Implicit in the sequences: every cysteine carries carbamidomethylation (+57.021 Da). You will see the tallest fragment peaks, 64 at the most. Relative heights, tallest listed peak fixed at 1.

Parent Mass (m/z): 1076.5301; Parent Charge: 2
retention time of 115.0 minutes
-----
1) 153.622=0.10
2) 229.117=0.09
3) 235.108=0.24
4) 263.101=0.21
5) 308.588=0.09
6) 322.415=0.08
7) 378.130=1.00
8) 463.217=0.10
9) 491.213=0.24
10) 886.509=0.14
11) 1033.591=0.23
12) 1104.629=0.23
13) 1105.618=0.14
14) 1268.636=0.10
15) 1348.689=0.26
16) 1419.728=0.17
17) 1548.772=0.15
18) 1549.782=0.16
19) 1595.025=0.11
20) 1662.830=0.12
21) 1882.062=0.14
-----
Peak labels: y(9) at 886.51; y(10) at 1033.59; y(11) at 1104.63; y(13) at 1348.69; y(14) at 1419.73; y(15) at 1548.77; b(2) at 263.10; b(3) at 378.13; b(4) at 491.21; a(2) at 235.11; a(4) at 463.22; int. DL at 229.12; y(15) isotope at 1549.78
Proposed peptide: DFDLIEAN(deam)EAFAAQSIAVAR - probable, 85% or something else - unlikely, 15%
Mods: deamidation on N8
Formula: C95H146N24O33
Theoretical neutral mass: 2151.0484 Da
Error: -1.3 ppm
Explained intensity: 79%
Cleavages seen: 9 of 19
Neutral mass: 2151.046 Da

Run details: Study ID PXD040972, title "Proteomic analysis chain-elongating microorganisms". Sample conditions: organism: Clostridium kluyveri-dominated enrichment culture; material: cell pellet; medium: mineral medium. Proteolysis was carried out with trypsin. MS instrument: Q Exactive | fragmentation: HCD.